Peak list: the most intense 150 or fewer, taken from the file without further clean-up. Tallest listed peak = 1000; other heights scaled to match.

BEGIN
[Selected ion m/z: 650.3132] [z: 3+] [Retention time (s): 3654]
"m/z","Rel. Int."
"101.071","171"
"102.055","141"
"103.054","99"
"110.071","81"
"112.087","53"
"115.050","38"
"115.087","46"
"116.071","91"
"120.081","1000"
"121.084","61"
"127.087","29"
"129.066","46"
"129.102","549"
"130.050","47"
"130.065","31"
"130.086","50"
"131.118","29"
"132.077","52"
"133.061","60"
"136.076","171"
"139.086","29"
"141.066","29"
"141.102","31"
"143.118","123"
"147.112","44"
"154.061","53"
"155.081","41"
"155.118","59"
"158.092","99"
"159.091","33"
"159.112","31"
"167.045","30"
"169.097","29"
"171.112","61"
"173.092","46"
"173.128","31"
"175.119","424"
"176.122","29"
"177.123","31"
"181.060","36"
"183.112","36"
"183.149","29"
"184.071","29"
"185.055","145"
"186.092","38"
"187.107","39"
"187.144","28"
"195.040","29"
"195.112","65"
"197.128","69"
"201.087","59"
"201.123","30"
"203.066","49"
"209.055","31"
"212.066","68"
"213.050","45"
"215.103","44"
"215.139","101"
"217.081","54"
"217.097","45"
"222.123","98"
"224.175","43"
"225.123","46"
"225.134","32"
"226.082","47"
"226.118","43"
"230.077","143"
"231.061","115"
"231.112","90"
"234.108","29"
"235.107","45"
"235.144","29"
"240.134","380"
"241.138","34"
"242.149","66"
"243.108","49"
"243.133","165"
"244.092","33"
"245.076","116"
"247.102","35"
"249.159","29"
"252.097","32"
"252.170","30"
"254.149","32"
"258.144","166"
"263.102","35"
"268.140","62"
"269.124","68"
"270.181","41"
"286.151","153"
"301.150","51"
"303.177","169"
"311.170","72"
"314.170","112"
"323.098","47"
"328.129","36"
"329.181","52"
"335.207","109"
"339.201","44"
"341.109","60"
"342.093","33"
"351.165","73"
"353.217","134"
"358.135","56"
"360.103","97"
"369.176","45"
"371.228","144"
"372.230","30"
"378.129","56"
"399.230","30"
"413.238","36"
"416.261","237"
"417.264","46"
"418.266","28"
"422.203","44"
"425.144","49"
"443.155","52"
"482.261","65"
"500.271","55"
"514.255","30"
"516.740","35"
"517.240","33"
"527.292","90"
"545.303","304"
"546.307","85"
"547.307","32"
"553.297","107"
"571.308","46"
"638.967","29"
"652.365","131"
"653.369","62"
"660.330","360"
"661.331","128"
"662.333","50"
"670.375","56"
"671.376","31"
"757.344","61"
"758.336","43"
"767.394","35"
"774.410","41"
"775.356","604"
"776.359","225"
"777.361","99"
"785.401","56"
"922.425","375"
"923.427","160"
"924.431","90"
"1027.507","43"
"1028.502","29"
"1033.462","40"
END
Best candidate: EKIEAVDNQFDDELQR, 99%
PTMs: none
Elemental formula: C82H129N23O32
Mass error: +0.2 ppm
Source protein: Bm3368, isoform a (Bm3368, A0A0J9XWM0)
Protein positions: 869-884
Species: Brugia malayi
Precursor neutral mass: 1947.918 Da
Matched peaks: 120.081 (imm. F), 775.356 (y6+), 175.119 (y1+), 240.134 (b2-H2O+), 922.425 (y7+), 660.330 (y5+), 545.303 (y4+), 416.261 (y3+), 776.359 (y6+ isotope), 101.071 (imm. Q), 303.177 (y2+), 258.144 (b2+), 243.133 (internal-IE), 923.427 (y7+ isotope), 286.151 (y2-NH3+), 371.228 (b3+), 230.077 (internal-DN), 102.055 (a1+), 353.217 (b3-H2O+), 652.365 (b6-H2O+), 661.331 (y5+ isotope), 143.118 (internal-AV-CO), 245.076 (internal-DE), 231.061 (internal-DD), 314.170 (internal-IEA), 553.297 (b5-H2O+), 215.139 (internal-IE-CO), 777.361 (y6+ 2nd isotope), 158.092 (y1-NH3+), 360.103 (internal-DDE), 527.292 (y4-H2O+), 924.431 (y7+ 2nd isotope), 546.307 (y4+ isotope), 242.149 (internal-LQ), 482.261 (b4-H2O+), 653.369 (b6-H2O+ isotope), 757.344 (y6-H2O+), 121.084 (imm. F isotope), 171.112 (internal-AV), 201.087 (internal-EA), 670.375 (b6+), 785.401 (b7+), 378.129 (internal-FDD), 358.135 (internal-DNQ), 500.271 (b4+), 217.081 (internal-DE-CO), 112.087 (imm. R-NH3), 662.333 (y5+ 2nd isotope), 203.066 (internal-DD-CO), 243.108 (internal-NQ), 225.123 (internal-IE-H2O), 417.264 (y3+ isotope), 571.308 (b5+), 173.092 (internal-EA-CO), 235.107 (internal-FD-CO), 215.103 (internal-VD), 1027.507 (b9+), 758.336 (y6-NH3+), 1033.462 (y8-NH3+), 187.107 (internal-VD-CO), 413.238 (internal-IEAV), 263.102 (internal-FD), 516.740 (y8-H2O++), 767.394 (b7-H2O+), 241.138 (b2-H2O+ isotope), 342.093 (internal-DDE-H2O), 517.240 (y8-H2O++ isotope), 547.307 (y4+ 2nd isotope), 671.376 (b6+ isotope), 372.230 (b3+ isotope), 399.230 (y3-NH3+), 514.255 (b9++), 1028.502 (b9+ isotope), 176.122 (y1+ isotope)

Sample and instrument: The sample was prepared from Brugia malayi. Conditions of this sample: material: microfilariae; time: microfilariae; treatment: PNGase F deglycosylation in 18O water; extract: total tryptic peptides (no enrichment). Proteins were digested with trypsin. Fragmentation was carried out by HCD, with Q Exactive as the instrument.